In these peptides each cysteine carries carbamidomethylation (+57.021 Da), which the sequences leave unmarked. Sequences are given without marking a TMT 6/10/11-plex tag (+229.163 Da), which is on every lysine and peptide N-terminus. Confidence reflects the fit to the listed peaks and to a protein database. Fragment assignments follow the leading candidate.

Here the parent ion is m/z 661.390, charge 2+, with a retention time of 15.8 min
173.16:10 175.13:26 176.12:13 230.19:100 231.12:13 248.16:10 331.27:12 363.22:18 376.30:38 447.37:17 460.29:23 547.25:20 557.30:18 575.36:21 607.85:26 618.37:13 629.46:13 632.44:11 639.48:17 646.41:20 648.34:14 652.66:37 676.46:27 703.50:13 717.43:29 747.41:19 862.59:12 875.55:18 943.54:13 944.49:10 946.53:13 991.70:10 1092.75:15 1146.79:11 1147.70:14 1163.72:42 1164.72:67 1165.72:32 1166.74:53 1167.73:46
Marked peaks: 376.30 -> y1+ | 447.37 -> y2+ | 575.36 -> y3+ | 676.46 -> y4+ | 862.59 -> y6+ | 991.70 -> y7+ | 331.27 -> b1+ | 460.29 -> b2+ | 547.25 -> b3+ | 646.41 -> b4+ | 747.41 -> b5+ | 875.55 -> b6+ | 946.53 -> b7+ | 557.30 -> y3-H2O+ | 618.37 -> a4+ | 652.66 -> prec-H2O++
Possible peptides:
- TESVTQAK | 99%
Mods: only the fixed ones
Calculated mass: 1320.7655 Da
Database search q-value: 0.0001
Protein: Armadillo repeat-containing X-linked protein 5 (ARMCX5, Q6P1M9)
Location: 46-53
Taxon: Homo sapiens
Measured neutral mass: 1320.765 Da

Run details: In terms of species, the sample is from Homo sapiens. Proteolysis: trypsin. MS instrument: Orbitrap Fusion | fragmentation: HCD. MS2 resolution: low (0.5 m/z tolerance).